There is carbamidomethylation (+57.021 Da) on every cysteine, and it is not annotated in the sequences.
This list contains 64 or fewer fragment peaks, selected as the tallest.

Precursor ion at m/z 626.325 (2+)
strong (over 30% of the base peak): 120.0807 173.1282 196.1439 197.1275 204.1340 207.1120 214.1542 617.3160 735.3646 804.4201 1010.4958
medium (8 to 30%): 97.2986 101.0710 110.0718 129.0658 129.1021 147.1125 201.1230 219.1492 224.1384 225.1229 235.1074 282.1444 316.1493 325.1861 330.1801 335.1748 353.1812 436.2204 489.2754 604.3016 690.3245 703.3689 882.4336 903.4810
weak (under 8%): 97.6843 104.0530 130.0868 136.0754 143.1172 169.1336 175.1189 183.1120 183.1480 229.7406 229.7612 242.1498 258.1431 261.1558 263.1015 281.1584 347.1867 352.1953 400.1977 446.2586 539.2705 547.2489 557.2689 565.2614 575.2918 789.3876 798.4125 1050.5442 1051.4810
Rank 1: QIGAFGLETMGK
Estimated confidence: 0.99
PTMs: none
Share of listed intensity explained: 51%
Bond coverage: 8 of 11
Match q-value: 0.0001
Protein: E1 ubiquitin-activating enzyme (TGGT1_290290, S7UQ93)
Species: Toxoplasma gondii
Observed mass: 1250.635 Da
Stretches of unproven order: Q1-I2, G3-A4, G6-L7
Peak labels: 101.0710 = a1 | 104.0530 = M immonium | 120.0807 = F immonium | 129.0658 = internal-GA | 129.1021 = y1-18 | 130.0868 = y1-17 | 147.1125 = y1 | 204.1340 = y2 | 214.1542 = a2 | 224.1384 = b2-18 | 225.1229 = b2-17 | 242.1498 = b2 | 281.1584 = b3-18 | 282.1444 = b3-17 | 335.1748 = y3 | 352.1953 = b4-18 | 353.1812 = b4-17 | 436.2204 = y4 | 547.2489 = y5-18 | 557.2689 = b6-17 | 565.2614 = y5 | 617.3160 = precursor-18(2+) | 735.3646 = y7 | 798.4125 = b8-18 | 882.4336 = y8 | 1010.4958 = y10

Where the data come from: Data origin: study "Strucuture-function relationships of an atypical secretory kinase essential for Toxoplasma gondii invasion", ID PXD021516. Sample origin: Toxoplasma gondii GT1. Proteolytic enzyme: trypsin. Instrument of acquisition: Q Exactive Plus.